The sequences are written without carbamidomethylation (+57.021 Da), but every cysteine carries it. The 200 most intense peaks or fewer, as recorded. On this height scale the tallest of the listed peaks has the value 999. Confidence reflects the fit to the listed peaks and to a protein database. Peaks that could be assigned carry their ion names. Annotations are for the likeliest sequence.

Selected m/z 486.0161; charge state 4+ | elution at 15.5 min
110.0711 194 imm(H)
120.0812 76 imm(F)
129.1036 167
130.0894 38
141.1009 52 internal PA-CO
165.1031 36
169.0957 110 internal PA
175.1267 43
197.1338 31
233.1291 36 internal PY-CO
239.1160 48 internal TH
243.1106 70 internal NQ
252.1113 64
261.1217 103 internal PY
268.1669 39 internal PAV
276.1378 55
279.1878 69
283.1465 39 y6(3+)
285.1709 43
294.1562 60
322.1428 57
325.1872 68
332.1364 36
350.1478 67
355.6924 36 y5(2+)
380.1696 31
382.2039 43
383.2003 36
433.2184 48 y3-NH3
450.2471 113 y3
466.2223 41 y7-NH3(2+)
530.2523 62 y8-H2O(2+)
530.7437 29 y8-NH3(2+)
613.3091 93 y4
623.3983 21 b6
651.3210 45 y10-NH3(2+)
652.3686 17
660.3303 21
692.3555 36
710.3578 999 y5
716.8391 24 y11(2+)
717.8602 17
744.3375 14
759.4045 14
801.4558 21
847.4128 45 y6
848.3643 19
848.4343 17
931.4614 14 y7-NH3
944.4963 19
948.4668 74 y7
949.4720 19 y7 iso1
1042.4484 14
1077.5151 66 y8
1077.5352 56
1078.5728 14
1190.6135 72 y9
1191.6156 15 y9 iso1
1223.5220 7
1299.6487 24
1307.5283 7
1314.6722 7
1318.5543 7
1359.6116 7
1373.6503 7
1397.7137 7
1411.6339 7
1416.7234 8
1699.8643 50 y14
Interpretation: IKPAVNQIETHPYFQR [99%]
Mods: none
Monoisotopic mass: 1940.0268 Da
Error: +4.4 ppm
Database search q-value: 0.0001
Measured neutral mass: 1940.035 Da
Residues whose order the peaks leave open: I1-K2, P3-V5, F14-R16

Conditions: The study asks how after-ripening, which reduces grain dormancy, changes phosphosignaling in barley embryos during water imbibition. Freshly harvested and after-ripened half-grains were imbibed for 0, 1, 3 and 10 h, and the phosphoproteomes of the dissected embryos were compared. Recorded for this sample: organism: Hordeum vulgare; strain: Golden Promise; material: embryo; extract: phosphopeptide enrichment (HAMMOC, titania). The proteins were cleaved with trypsin. The peptides were measured on TripleTOF 5600.